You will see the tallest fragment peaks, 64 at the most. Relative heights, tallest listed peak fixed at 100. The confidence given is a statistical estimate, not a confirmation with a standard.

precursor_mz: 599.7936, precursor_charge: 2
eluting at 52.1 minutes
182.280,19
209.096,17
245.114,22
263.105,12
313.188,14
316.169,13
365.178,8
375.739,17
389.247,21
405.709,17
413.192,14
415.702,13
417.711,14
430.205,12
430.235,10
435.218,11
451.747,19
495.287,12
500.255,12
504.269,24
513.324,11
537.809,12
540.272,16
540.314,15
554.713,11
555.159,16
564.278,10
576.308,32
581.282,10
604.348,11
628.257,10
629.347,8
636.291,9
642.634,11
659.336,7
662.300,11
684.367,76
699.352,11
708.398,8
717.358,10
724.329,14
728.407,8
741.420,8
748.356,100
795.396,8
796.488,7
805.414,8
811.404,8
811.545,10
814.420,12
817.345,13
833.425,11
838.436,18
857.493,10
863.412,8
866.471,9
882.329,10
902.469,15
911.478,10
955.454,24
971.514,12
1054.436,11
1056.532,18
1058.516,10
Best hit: [-17.0265]-QPLEPM[+15.9949]DITR
Confidence: 0.90
Competing matches: none
Calculated mass: 1197.5700 Da | Mass error: +2.2 ppm | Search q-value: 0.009 | Organism: Escherichia coli | Stretches of unproven order: Q1-P2, L3-E4, P5-M6, I8-R10
What each peak is: b2 = 209.096; y3 = 389.247; y7-H2O++ = 430.205; y4 = 504.269; y6-CH4SO = 684.367; y6 = 748.356

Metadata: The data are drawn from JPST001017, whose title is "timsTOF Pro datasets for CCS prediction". This sample is of Escherichia coli origin. Tryptic digest of Escherichia coli proteins was fractionated by strong cation exchange (SCX) StageTips and measured on a trapped ion mobility instrument. The data serve to test a model that predicts peptide collision cross section (CCS) values. The sample: run type: fraction series; extract: tryptic digest, SCX StageTip fractionation; fraction: SCX fraction 1. Enzymatic digestion was performed using trypsin. The instrument in this experiment was timsTOF Pro.